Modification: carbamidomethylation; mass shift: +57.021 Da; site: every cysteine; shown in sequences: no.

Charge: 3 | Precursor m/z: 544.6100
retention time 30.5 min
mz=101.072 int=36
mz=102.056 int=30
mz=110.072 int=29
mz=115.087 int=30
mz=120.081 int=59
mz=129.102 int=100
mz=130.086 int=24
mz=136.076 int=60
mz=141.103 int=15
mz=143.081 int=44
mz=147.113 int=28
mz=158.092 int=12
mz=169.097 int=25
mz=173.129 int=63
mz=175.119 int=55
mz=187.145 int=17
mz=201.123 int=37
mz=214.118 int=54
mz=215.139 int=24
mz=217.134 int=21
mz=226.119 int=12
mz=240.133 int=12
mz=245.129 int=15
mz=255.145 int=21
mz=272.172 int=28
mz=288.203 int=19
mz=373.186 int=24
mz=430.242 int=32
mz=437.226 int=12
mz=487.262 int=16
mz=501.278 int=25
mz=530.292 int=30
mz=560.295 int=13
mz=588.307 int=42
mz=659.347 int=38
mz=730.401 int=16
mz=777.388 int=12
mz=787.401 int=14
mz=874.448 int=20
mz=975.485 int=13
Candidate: AAAAPFQTSQASASAPR
ID confidence: 99%
Modifications: none | Chemical formula: C69H110N22O24 | Cleavages seen: 10 of 16 | Source protein: E1A-binding protein p400 (EP400, Q96L91) | Protein positions: 1519-1535 | Species: Homo sapiens | Residues whose order the peaks leave open: A4-Q7, T8-S9, S14-A15
Fragment matches: {"175.119": "y1", "272.172": "y2", "430.242": "y4", "501.278": "y5", "588.307": "y6", "659.347": "y7", "787.401": "y8", "975.485": "y10", "143.081": "b2", "214.118": "b3", "158.092": "y1-NH3", "255.145": "y2-NH3", "115.087": "a2", "141.103": "int(AP-CO)", "169.097": "int(AP)", "217.134": "int(PF-CO)", "240.133": "int(AAP)", "245.129": "int(PF)", "373.186": "int(PFQ)", "101.072": "imm(Q)", "120.081": "imm(F)"}

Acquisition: Sample from Homo sapiens. Experimental condition: material: peripheral blood mononuclear cells; treatment: untreated control; extract: nuclear proteins; method: Q Exactive LC-MS/MS. The digest was prepared with trypsin. Fragmentation technique: HCD.